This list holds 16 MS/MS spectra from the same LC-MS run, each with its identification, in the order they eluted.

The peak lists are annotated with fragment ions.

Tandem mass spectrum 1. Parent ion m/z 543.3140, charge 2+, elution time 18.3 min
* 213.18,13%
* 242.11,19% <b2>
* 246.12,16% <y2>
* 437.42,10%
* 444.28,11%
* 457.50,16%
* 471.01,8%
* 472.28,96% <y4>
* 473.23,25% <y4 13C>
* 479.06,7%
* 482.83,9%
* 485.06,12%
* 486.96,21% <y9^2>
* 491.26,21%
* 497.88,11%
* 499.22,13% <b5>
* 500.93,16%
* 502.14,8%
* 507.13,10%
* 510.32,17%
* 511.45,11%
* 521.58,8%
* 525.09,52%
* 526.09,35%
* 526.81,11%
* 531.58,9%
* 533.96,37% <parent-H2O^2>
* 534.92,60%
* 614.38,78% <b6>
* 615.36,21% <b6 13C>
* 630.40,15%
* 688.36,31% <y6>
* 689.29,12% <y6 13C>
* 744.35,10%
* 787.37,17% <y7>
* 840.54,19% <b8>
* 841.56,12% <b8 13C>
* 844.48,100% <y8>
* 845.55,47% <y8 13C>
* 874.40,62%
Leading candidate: LKGVTDPEVK [secure]
Chemical formula: C48H84N12O16; Monoisotopic mass: 1084.6128 Da

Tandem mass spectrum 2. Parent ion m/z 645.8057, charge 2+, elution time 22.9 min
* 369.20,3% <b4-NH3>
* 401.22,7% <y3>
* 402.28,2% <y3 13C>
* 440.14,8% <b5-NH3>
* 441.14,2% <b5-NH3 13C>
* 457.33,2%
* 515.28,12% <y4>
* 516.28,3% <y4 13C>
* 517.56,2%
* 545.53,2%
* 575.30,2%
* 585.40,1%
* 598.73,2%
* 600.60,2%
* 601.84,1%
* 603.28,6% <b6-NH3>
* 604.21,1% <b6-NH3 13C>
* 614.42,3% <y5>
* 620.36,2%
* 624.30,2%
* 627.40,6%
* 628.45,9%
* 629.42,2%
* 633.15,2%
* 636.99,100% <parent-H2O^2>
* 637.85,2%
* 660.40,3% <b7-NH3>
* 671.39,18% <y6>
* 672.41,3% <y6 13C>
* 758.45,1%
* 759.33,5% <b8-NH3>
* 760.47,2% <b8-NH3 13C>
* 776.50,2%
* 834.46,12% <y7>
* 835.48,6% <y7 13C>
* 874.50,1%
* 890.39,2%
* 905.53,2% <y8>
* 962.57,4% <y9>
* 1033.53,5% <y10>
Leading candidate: QEAGAYGVNPER [secure]
Chemical formula: C54H83N17O20; Monoisotopic mass: 1289.6000 Da

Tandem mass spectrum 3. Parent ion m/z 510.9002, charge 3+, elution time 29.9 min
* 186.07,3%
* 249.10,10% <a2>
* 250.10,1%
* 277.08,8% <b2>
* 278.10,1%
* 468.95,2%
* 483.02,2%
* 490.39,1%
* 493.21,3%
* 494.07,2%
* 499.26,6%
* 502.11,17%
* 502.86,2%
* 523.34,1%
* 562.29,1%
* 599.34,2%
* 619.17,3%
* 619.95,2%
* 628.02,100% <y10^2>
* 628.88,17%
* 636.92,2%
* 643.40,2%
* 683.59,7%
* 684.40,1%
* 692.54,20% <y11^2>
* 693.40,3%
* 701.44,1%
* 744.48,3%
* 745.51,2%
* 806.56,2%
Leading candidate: FEGNNYSEEWKK [probable]
Chemical formula: C69H95N17O23; Monoisotopic mass: 1529.6787 Da

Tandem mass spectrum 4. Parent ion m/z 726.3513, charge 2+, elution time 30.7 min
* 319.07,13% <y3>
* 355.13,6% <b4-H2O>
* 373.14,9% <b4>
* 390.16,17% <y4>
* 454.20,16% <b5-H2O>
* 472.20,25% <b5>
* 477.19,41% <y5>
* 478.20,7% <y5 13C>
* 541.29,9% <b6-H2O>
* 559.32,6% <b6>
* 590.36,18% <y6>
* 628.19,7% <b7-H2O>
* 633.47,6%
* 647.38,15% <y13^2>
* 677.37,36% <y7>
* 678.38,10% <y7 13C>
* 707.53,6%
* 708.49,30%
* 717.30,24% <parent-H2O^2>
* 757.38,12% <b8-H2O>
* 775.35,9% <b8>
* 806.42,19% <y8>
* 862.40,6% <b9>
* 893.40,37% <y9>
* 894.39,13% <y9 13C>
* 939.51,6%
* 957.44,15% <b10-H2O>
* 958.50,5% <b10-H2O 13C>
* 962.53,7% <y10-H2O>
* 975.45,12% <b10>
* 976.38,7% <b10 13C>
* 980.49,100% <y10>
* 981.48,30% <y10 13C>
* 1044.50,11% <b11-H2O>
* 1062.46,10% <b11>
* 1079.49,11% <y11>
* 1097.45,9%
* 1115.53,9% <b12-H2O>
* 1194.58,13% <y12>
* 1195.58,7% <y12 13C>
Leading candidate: GTVDVSSESLSAGSR [secure]
Chemical formula: C57H98N18O26; Monoisotopic mass: 1450.6900 Da

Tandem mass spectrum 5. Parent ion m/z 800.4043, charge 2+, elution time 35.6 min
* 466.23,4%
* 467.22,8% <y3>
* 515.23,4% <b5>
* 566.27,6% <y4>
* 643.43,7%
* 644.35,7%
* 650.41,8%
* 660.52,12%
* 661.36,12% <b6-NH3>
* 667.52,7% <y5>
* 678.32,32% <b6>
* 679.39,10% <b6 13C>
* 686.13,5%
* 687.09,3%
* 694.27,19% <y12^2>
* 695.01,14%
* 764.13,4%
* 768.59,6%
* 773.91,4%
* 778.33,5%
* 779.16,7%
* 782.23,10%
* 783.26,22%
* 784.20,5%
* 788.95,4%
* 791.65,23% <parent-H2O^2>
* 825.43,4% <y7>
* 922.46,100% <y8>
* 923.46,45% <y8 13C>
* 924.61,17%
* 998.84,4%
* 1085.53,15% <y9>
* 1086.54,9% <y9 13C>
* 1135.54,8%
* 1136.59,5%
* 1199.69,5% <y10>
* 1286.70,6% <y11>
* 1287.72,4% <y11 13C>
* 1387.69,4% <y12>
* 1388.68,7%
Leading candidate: VITSNYPGTTVEYR [secure]
Chemical formula: C71H110N18O24; Monoisotopic mass: 1598.7940 Da

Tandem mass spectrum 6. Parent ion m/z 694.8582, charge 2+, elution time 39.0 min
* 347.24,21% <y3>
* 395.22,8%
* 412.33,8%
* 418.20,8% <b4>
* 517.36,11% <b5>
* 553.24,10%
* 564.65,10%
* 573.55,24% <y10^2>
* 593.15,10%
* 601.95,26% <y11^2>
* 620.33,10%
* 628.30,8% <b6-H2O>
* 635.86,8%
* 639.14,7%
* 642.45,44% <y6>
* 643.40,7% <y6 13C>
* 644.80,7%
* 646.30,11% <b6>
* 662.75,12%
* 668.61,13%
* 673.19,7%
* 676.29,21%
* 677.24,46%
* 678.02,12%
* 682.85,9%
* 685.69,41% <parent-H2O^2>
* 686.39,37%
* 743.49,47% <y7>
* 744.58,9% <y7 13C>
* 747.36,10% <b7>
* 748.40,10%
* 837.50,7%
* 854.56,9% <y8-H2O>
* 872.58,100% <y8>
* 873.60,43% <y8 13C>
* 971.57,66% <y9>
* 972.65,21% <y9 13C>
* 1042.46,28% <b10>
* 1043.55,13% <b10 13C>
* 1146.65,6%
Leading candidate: GEGC[+71.0371]VETPVVSLK [secure]
Chemical formula: C59H101N15O21S; Monoisotopic mass: 1387.7017 Da

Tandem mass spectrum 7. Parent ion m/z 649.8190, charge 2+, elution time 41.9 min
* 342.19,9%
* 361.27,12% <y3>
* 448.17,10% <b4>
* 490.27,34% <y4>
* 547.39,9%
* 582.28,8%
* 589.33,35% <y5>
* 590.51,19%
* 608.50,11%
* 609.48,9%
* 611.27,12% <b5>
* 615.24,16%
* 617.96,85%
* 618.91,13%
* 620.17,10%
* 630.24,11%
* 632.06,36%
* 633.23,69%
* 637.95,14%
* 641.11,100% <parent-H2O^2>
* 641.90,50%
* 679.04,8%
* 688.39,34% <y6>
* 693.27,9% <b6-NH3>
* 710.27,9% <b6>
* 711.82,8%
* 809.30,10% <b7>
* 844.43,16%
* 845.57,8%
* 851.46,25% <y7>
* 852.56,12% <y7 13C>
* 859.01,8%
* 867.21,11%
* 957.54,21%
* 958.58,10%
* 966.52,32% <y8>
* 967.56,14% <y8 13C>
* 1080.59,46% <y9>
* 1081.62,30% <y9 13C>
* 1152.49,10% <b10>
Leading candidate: M[+15.9949]ANDYVVELTK [secure]
Chemical formula: C56H91N13O20S; Monoisotopic mass: 1297.6224 Da

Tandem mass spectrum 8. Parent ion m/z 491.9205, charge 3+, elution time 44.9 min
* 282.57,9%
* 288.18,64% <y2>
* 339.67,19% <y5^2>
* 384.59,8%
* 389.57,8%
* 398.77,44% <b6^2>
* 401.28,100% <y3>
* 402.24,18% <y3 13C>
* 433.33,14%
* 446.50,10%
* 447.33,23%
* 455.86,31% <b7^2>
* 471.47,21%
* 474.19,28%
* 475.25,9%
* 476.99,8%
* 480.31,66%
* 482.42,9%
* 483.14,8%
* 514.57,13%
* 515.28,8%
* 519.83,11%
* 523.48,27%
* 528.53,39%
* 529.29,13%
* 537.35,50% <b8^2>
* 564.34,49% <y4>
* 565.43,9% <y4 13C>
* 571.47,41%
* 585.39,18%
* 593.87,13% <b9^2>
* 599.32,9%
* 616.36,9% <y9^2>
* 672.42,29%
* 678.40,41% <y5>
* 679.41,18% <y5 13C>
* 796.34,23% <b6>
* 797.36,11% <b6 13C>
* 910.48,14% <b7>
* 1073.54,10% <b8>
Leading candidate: IEHWTENYILR [secure]
Chemical formula: C68H100N18O19; Monoisotopic mass: 1472.7412 Da

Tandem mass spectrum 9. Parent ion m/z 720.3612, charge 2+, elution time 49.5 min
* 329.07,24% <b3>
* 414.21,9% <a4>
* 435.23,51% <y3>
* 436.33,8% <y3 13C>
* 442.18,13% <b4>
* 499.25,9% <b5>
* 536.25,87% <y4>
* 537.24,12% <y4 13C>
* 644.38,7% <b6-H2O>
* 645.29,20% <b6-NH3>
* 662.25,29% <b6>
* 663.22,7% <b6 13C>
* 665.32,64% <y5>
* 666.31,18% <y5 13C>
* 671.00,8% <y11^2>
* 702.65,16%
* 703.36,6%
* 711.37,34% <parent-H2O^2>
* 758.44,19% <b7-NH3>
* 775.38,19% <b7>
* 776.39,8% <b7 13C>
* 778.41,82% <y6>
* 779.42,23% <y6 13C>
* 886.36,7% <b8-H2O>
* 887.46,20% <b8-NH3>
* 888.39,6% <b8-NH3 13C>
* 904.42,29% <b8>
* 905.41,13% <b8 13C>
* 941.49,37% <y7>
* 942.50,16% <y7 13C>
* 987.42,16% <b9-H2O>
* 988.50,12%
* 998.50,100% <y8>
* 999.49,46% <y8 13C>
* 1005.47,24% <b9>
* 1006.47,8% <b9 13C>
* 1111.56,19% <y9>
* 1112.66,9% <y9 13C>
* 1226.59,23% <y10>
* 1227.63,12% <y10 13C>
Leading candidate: VNDLGYLETPYR [secure]
Chemical formula: C65H98N16O21; Monoisotopic mass: 1438.7092 Da

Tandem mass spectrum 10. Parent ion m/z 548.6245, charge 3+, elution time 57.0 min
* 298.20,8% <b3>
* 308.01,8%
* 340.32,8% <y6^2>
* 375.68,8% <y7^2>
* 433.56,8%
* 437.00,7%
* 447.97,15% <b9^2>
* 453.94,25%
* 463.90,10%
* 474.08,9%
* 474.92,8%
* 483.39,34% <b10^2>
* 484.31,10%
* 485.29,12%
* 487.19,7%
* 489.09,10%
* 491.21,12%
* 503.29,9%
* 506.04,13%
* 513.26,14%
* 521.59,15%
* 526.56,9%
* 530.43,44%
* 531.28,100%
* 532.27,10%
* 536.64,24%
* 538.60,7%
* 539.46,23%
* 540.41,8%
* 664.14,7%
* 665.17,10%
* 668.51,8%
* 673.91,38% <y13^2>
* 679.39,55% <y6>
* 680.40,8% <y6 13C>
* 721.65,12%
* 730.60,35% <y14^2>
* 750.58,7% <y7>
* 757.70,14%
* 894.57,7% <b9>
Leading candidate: AILPDPSSLAPNYTGK [probable]
Chemical formula: C74H118N18O24; Monoisotopic mass: 1642.8566 Da

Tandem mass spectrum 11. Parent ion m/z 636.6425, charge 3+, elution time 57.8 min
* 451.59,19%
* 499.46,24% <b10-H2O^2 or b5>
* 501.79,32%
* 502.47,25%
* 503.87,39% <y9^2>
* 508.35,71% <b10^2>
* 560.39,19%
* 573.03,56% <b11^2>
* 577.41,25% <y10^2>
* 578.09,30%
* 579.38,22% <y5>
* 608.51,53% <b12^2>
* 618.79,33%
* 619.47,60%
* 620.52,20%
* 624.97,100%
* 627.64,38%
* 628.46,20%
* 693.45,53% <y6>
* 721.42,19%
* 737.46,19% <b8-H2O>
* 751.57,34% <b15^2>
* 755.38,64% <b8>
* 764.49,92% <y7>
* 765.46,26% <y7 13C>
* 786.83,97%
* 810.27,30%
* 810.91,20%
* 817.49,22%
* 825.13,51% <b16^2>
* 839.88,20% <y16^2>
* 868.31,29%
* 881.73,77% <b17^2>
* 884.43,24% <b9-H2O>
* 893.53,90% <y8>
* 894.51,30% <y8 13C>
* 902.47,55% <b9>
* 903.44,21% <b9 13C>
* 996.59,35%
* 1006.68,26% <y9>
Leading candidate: QTPGDQGAFLEANDGFLK [secure]
Chemical formula: C84H126N22O29; Monoisotopic mass: 1906.9061 Da

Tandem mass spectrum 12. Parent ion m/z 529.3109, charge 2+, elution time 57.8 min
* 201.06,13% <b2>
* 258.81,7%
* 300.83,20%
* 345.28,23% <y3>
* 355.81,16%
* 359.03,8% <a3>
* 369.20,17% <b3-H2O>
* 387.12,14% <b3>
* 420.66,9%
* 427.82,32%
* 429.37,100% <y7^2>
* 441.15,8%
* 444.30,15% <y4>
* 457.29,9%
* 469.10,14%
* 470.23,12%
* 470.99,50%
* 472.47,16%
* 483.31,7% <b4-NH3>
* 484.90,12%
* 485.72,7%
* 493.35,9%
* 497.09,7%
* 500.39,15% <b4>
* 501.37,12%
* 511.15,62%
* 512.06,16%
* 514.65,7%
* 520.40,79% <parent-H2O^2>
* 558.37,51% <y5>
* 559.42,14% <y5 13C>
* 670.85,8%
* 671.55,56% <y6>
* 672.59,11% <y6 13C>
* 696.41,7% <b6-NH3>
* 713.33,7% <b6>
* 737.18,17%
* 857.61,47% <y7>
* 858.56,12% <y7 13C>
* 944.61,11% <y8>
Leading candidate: LSWINVGLR [secure]
Chemical formula: C49H80N14O12; Monoisotopic mass: 1056.6080 Da

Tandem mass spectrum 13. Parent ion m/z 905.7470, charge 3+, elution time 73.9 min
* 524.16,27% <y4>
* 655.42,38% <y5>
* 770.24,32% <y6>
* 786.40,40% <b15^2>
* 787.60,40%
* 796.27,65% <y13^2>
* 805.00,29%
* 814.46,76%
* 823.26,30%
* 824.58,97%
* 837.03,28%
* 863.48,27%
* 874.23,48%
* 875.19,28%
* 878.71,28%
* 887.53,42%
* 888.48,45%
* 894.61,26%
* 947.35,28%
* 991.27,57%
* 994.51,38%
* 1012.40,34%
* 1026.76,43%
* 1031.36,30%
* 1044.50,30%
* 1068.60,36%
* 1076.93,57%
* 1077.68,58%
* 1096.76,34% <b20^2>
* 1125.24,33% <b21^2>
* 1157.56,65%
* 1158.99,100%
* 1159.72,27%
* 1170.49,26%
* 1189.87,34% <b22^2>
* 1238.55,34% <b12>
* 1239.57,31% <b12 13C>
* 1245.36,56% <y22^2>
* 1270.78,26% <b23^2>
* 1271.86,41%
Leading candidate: IIPGANSEELTIFDANMEDMGEYR [probable]
Chemical formula: C116H179N29O42S2; Monoisotopic mass: 2714.2204 Da

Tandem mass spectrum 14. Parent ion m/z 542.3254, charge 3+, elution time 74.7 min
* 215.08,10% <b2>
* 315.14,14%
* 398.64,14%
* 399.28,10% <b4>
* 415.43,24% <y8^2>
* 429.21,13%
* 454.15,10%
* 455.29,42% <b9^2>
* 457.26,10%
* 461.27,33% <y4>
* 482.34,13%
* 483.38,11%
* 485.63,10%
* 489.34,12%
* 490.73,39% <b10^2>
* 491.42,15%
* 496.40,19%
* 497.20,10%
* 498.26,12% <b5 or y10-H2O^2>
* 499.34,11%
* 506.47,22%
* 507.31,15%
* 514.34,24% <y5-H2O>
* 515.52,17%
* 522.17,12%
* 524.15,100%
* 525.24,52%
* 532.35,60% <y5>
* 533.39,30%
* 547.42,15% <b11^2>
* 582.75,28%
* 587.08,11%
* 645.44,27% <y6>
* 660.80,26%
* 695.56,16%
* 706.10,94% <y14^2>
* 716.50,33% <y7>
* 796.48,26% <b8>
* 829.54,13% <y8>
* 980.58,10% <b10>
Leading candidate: TLLAVNLAIALAQEGK [secure]
Chemical formula: C73H129N19O22; Monoisotopic mass: 1623.9560 Da

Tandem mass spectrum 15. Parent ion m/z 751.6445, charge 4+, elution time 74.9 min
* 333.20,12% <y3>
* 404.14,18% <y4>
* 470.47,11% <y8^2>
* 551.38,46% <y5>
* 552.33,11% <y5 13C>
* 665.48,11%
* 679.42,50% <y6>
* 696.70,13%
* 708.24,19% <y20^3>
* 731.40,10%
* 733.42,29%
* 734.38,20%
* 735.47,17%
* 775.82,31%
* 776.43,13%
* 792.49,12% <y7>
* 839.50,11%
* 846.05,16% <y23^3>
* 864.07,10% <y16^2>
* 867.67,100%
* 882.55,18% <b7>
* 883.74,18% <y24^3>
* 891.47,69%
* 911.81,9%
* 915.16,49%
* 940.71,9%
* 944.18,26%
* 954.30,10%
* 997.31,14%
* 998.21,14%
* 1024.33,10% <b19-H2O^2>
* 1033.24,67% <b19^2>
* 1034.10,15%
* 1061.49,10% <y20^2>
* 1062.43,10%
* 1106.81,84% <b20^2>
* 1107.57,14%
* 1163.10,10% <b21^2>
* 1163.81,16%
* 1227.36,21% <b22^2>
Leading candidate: LLELWQVPQAVATDKDDAAFLQFAASR [secure]
Chemical formula: C137H211N35O41; Monoisotopic mass: 3002.5502 Da

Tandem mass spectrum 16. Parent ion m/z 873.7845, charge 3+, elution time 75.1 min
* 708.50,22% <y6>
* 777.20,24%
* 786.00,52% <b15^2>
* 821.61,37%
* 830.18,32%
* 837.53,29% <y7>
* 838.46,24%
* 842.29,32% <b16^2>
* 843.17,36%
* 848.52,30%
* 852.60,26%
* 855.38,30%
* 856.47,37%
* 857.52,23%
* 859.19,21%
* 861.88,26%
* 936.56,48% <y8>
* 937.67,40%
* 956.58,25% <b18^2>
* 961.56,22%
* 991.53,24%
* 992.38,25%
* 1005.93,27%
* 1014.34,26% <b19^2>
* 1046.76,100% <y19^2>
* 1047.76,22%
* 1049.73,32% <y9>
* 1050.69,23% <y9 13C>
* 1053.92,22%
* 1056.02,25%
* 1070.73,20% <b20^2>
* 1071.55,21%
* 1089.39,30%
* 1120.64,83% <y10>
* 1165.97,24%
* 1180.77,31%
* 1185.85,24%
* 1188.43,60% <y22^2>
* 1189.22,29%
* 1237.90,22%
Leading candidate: IMLGLPDRTNDSADAIVEDLVSFK [probable]
Chemical formula: C114H187N29O39S; Monoisotopic mass: 2618.3262 Da

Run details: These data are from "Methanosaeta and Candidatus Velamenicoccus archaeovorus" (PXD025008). Recorded for this sample: run type: fraction series; organism: Methanosaeta and Candidatus Velamenicoccus archaeovorus (enrichment culture); material: cells; medium: methanogenic medium with limonene as carbon source; fraction: gel slice 01. Proteins were cut into peptides with trypsin. The fragmentation method was CID, and the measurements were made on LTQ Orbitrap Velos. MS2 resolution: low (0.5 m/z tolerance).